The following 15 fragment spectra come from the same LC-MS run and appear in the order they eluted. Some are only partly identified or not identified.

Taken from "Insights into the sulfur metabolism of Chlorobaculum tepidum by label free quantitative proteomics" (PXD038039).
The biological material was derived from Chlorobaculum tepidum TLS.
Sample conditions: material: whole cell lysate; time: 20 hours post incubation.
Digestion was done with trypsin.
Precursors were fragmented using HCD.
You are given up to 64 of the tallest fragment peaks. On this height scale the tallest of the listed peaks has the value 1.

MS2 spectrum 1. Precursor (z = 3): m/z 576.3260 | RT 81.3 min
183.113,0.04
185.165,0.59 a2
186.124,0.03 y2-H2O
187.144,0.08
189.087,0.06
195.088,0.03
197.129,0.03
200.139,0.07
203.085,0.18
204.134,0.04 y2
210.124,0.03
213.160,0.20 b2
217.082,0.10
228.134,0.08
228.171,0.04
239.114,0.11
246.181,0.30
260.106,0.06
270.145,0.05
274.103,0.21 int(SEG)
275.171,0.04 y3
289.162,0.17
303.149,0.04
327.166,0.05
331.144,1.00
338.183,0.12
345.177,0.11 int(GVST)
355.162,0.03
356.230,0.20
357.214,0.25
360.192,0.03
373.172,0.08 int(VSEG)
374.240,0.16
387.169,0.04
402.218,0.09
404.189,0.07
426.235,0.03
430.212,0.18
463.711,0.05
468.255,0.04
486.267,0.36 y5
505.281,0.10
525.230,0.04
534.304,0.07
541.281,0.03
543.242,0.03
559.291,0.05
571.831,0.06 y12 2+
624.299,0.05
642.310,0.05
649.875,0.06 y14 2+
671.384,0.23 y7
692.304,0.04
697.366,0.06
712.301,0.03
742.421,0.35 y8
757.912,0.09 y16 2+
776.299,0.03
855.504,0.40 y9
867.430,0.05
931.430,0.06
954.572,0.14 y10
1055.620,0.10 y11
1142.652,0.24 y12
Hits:
* IVSEGVSTVIAGKPNAGK | secure
Formula: C75H131N21O25
Calculated monoisotopic mass: 1725.9625 Da
Neutral mass: 1725.956 Da
Apparently also in the isolation window: THVPVYVTENM[+15.9949]VGHK (3+, m/z 576.29): b2 239.114, b3 338.183, b5 534.304, b6 697.366, y8 931.430

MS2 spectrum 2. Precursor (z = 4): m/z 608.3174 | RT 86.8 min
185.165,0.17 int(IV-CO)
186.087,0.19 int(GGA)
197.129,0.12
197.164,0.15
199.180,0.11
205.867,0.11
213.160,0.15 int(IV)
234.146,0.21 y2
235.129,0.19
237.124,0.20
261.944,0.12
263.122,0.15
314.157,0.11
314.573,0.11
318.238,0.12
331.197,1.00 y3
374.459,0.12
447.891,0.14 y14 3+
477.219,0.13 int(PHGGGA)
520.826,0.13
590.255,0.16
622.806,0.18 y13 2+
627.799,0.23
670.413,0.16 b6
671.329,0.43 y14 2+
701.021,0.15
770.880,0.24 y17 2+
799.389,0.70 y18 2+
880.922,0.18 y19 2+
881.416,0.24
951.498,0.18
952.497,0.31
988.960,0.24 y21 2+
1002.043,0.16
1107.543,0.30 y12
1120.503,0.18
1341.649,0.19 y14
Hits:
* KIIVDTYGGAAPHGGGAFSGKDPSK | probable
Formula: C108H168N30O34
Calculated monoisotopic mass: 2429.2339 Da
Neutral mass: 2429.240 Da

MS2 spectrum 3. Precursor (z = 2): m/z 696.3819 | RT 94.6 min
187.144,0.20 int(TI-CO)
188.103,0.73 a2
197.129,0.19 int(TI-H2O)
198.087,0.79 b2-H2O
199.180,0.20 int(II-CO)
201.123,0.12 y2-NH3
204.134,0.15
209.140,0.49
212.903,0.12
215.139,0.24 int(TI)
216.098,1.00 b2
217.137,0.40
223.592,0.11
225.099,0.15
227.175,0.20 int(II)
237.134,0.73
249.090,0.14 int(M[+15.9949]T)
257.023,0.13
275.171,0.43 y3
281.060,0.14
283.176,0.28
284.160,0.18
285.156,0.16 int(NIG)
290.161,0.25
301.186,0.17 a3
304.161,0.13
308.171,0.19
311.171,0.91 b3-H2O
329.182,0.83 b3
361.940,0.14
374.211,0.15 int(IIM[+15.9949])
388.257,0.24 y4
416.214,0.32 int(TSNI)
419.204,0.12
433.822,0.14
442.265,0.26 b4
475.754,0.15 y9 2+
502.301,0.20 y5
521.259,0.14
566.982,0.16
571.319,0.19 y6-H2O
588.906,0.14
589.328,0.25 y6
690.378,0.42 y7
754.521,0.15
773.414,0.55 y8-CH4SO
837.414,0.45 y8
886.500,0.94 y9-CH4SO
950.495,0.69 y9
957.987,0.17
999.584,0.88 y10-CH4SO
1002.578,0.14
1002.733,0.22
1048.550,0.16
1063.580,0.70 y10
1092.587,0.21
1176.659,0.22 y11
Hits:
* NTIIIM[+15.9949]TSNIGAK | secure
Formula: C59H106N16O20S
Calculated monoisotopic mass: 1390.7490 Da
Neutral mass: 1390.749 Da

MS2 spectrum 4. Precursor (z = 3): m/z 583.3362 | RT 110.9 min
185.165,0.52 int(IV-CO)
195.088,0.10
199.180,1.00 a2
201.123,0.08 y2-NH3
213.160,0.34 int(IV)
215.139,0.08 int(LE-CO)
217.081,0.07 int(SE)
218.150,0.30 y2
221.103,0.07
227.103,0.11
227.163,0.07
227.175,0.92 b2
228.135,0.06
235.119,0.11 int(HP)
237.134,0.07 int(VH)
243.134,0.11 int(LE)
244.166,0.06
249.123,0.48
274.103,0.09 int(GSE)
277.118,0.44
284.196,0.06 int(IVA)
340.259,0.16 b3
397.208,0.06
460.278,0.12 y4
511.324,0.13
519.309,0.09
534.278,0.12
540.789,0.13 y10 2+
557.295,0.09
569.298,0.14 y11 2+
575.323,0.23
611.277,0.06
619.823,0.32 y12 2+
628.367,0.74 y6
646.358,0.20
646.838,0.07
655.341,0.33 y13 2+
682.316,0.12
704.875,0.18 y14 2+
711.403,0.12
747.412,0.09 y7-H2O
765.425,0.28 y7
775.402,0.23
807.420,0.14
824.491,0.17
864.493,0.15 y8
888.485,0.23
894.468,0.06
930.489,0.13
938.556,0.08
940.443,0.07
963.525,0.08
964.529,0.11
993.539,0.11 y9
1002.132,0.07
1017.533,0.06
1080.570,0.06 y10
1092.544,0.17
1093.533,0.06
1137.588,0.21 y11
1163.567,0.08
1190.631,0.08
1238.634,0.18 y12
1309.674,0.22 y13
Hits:
* IIIVATGSEVHPALEAK | secure
Formula: C79H134N20O24
Calculated monoisotopic mass: 1746.9880 Da
Neutral mass: 1746.987 Da

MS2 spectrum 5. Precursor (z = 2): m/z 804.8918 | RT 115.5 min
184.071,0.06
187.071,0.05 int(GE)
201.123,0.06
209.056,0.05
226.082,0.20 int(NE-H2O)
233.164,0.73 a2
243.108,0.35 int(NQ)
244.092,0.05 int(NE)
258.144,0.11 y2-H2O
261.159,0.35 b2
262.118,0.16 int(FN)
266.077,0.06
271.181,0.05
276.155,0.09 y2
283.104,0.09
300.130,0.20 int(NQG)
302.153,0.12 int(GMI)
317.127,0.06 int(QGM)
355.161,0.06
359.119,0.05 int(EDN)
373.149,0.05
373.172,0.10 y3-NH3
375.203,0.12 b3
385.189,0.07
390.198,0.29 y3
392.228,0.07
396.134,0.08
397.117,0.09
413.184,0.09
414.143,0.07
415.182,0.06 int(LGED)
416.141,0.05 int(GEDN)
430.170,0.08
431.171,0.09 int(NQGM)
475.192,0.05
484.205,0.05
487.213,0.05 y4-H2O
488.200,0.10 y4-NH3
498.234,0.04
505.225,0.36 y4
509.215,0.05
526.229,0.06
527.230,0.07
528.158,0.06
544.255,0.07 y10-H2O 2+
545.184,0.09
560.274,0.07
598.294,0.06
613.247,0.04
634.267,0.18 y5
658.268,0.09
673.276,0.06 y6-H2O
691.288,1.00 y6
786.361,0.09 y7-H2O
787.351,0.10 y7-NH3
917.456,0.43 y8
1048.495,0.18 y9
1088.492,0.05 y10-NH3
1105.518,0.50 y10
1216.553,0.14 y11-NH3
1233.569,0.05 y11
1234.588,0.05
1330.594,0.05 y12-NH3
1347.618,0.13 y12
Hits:
* LFNQGMILGEDNEK with an M+1 precursor | probable
Formula: C69H110N18O24S
Calculated monoisotopic mass: 1606.7661 Da
Neutral mass: 1607.769 Da (M+1 peak)

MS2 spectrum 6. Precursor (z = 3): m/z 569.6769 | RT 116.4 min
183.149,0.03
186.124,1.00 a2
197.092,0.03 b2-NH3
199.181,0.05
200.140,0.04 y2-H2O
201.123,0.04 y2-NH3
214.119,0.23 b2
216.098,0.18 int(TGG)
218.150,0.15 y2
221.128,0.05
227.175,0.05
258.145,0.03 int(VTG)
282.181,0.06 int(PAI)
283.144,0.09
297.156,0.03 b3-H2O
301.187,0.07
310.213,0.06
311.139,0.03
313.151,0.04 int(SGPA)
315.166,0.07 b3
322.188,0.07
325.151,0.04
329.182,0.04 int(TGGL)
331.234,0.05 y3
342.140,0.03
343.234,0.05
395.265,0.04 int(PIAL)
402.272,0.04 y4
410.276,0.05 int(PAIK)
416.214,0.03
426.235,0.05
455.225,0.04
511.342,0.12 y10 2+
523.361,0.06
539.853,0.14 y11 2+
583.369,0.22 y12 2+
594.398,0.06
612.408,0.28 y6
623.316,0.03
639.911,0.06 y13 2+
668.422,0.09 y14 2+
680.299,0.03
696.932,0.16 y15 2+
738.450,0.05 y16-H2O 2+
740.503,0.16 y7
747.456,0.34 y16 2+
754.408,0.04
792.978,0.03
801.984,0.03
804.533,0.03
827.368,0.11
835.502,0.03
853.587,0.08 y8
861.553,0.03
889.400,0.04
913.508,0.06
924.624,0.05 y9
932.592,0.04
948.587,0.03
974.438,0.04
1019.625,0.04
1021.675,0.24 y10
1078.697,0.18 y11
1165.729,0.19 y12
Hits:
* NVTGGLSGPAIKPIALAK | secure
Formula: C77H135N21O22
Calculated monoisotopic mass: 1706.0091 Da
Neutral mass: 1706.009 Da

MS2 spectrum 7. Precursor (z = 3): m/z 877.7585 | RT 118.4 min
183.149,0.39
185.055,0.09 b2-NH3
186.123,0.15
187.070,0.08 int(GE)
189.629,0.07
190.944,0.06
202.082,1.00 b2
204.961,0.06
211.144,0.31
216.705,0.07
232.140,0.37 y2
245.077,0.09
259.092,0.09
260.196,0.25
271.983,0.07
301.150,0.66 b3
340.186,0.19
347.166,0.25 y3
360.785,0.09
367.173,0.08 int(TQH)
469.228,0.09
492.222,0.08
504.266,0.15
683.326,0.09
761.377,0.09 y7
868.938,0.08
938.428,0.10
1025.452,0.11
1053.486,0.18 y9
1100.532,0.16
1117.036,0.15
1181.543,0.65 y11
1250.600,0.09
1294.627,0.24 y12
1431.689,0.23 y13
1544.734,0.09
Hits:
* SNVVAGESGGITQHIGAYEVSLDDGR | probable
Formula: C110H175N33O42
Calculated monoisotopic mass: 2630.2572 Da
Neutral mass: 2630.254 Da

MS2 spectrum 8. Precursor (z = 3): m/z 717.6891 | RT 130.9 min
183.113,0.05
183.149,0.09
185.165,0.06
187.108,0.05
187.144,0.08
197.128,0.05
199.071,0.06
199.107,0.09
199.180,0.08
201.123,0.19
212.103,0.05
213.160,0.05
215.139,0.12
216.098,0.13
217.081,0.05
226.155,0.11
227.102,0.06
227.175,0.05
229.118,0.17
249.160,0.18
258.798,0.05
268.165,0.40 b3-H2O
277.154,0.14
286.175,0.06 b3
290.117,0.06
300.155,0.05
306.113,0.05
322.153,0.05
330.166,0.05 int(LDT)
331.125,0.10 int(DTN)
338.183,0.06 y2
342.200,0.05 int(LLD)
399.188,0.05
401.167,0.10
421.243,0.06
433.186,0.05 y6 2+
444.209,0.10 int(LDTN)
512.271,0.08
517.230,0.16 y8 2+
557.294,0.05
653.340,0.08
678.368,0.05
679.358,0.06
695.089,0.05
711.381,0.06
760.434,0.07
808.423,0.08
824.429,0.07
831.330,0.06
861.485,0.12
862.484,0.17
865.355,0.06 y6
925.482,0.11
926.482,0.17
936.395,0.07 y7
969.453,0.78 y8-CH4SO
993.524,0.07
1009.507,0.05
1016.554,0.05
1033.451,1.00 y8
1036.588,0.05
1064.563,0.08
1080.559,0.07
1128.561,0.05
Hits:
* ATLYLLDTNIPANEM[+15.9949]HYR | probable
Formula: C95H147N25O30S
Calculated monoisotopic mass: 2150.0466 Da
Neutral mass: 2150.045 Da

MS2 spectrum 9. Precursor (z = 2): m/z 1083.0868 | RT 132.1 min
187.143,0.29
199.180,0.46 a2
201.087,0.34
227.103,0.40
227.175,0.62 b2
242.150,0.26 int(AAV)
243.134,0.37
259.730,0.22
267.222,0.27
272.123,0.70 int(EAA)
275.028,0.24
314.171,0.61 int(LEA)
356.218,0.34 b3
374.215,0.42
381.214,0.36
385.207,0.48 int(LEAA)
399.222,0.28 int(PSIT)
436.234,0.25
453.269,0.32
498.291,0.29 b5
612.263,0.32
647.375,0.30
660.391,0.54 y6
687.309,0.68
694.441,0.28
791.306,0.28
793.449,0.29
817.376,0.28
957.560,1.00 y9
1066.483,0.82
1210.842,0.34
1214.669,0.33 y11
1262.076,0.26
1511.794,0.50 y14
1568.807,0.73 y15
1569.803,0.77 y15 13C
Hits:
* LLEAAVGPEAEQPSITIEAVK | probable
Formula: C96H161N23O33
Calculated monoisotopic mass: 2164.1627 Da
Neutral mass: 2164.159 Da

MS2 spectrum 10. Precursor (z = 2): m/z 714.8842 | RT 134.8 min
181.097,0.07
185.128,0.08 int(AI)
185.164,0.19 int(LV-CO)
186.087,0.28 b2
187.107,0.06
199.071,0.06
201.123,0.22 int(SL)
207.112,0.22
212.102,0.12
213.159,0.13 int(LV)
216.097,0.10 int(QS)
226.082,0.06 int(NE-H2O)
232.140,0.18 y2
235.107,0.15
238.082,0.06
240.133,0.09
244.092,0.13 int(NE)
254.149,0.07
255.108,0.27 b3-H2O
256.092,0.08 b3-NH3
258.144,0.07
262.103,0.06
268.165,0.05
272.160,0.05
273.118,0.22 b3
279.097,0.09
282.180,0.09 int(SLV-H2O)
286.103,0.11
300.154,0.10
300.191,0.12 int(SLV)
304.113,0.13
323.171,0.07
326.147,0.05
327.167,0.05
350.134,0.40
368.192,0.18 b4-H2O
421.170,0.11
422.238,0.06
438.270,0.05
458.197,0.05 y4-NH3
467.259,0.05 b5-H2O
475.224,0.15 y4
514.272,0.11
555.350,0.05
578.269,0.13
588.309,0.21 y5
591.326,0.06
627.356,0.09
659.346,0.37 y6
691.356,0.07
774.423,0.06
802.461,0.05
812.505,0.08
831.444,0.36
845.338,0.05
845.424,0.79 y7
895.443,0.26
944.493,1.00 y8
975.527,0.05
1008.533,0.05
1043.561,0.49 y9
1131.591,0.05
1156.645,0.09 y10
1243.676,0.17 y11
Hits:
* GQSLVVWAINEGR | secure
Formula: C63H101N19O19
Calculated monoisotopic mass: 1427.7521 Da
Neutral mass: 1427.754 Da

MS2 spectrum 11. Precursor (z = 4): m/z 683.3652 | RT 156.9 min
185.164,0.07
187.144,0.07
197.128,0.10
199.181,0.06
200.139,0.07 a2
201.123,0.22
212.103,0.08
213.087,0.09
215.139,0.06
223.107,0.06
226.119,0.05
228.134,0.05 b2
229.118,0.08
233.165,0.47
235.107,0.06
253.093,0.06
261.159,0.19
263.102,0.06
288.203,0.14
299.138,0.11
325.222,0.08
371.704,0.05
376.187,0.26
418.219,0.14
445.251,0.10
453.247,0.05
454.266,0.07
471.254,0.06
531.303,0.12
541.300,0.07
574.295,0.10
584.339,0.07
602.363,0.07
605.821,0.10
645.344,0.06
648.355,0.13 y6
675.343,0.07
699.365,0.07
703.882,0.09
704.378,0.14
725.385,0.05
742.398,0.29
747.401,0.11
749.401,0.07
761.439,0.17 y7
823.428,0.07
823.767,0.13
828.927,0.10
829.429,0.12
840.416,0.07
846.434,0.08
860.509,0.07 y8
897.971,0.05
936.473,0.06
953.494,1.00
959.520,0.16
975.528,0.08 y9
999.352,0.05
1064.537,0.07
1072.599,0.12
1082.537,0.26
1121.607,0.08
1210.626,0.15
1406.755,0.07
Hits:
* NIHDEKFLVQGTLYPDVIESVSVK | probable
Formula: C124H196N30O39
Calculated monoisotopic mass: 2729.4276 Da
Neutral mass: 2729.432 Da
Apparently also in the isolation window: LFDIGGDKLIYSPVKEPNPNLGWR (4+, m/z 682.87): b2 261.159, b3 376.187, y3 418.219, y4 531.303, y5 645.344, y6 742.398, b8 846.434, y8 953.494, b9 959.520, b10 1072.599, y9 1082.537, y10 1210.626, y12 1406.755

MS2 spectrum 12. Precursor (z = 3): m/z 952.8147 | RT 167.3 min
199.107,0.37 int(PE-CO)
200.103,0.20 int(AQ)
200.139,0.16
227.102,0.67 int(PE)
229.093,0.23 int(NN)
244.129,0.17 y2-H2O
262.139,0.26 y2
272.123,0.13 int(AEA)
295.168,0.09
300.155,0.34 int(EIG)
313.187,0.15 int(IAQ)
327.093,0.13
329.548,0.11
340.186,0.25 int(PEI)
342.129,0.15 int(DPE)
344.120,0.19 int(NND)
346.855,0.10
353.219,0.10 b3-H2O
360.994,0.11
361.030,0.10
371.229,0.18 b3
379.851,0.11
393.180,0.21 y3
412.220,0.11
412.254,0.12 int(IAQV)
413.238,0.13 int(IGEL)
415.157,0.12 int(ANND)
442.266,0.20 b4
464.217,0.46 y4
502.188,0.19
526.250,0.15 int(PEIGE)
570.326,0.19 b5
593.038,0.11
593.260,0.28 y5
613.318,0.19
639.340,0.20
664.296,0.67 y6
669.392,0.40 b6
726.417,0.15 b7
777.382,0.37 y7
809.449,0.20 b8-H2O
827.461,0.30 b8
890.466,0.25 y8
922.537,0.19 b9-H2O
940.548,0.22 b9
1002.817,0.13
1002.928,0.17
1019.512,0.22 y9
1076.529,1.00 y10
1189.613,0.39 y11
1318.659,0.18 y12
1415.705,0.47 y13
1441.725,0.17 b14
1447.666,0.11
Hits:
* KEIAQVGTISANNDPEIGELIAEAMDK | secure
Formula: C121H202N32O45S
Calculated monoisotopic mass: 2855.4223 Da
Neutral mass: 2855.422 Da

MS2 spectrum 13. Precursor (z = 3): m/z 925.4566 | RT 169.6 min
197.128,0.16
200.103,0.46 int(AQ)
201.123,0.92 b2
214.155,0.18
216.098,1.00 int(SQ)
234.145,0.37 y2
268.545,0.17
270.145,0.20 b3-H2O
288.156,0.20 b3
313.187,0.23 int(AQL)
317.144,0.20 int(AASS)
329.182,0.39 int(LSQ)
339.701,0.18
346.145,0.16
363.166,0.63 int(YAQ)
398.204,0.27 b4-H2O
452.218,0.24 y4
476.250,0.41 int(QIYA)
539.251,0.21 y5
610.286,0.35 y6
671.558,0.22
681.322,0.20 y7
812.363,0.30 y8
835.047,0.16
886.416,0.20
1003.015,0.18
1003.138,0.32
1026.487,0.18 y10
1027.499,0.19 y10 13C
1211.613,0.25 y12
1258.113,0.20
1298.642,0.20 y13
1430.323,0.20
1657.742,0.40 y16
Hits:
* SLSQIYAQLIDDESGKTLMAASSMSK | probable
Formula: C117H196N30O43S2
Calculated monoisotopic mass: 2773.3514 Da
Neutral mass: 2773.348 Da

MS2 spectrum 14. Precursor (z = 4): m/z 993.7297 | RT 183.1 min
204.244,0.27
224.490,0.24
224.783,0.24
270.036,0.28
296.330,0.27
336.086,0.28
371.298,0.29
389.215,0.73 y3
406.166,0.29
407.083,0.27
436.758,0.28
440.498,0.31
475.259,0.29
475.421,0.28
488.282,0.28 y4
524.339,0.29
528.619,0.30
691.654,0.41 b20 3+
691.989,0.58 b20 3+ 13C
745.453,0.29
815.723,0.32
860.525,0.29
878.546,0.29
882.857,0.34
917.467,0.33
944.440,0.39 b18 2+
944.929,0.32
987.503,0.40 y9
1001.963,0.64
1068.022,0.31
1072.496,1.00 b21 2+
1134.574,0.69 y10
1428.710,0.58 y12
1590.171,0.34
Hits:
* LYADSKGENIIHGSDSAENAAIESAFFFAAEEVVRVD | uncertain
Neutral mass: 3970.890 Da

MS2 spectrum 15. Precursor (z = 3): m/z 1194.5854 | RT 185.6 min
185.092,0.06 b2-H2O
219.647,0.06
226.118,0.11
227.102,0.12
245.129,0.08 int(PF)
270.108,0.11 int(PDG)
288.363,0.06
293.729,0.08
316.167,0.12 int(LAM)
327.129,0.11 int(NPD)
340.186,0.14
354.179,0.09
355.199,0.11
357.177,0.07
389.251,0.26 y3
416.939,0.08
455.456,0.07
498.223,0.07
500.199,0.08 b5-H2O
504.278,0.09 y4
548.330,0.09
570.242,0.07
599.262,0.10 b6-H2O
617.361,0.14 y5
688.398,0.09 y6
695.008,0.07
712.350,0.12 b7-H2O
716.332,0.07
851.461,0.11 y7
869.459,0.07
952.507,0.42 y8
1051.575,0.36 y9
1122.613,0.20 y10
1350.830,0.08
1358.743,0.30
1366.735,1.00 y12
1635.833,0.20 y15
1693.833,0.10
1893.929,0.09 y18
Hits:
* TTADEVLAMNPDGIFLSNGPGDPFAVTYAIDTIR | probable
Formula: C159H245N39O53S
Calculated monoisotopic mass: 3580.7396 Da
Neutral mass: 3580.734 Da